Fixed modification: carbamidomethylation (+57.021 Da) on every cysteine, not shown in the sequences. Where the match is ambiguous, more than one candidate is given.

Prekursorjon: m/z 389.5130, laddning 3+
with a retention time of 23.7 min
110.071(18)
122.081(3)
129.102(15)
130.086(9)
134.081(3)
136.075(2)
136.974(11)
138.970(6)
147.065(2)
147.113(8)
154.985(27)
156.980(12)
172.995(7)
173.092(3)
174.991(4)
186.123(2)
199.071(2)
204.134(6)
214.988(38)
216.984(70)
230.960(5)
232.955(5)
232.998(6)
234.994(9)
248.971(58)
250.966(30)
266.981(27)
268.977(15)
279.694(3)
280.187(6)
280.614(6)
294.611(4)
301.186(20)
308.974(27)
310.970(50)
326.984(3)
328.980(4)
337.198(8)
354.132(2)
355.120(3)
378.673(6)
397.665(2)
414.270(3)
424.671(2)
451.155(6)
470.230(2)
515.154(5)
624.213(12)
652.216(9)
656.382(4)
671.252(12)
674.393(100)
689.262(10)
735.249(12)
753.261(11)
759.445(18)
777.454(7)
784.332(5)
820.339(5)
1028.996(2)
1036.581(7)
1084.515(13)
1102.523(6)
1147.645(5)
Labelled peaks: 110.071 [imm H], 129.102 [y1-H2O], 130.086 [y1-NH3], 147.113 [y1], 186.123 [y2-H2O], 204.134 [y2], 301.186 [y3], 414.270 [y4], 424.671 [b7-H2O^2], 451.155 [b4-CH4SO], 515.154 [b4], 652.216 [b5], 689.262 [b6-CH4SO], 735.249 [b6-H2O], 753.261 [b6]
Proposed sequence: HM[Oxidation]DDHTLPGK, 90%
Modified residues: oxidation on M2; Theoretical neutral mass: 1165.5186 Da; Precursor error: -1.2 ppm; Cleavages seen: 6 of 9; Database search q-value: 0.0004; Protein match: G/T mismatch-specific thymine DNA glycosylase (TDG, Q13569); Organism: Homo sapiens; Neutral mass: 1165.517 Da; Residues whose order the peaks leave open: H1-D4

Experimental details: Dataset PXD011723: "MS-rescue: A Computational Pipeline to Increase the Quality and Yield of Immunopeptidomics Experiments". Species sampled: Homo sapiens. Enzyme field: none; sample not digested. Data acquired on Orbitrap Fusion Lumos.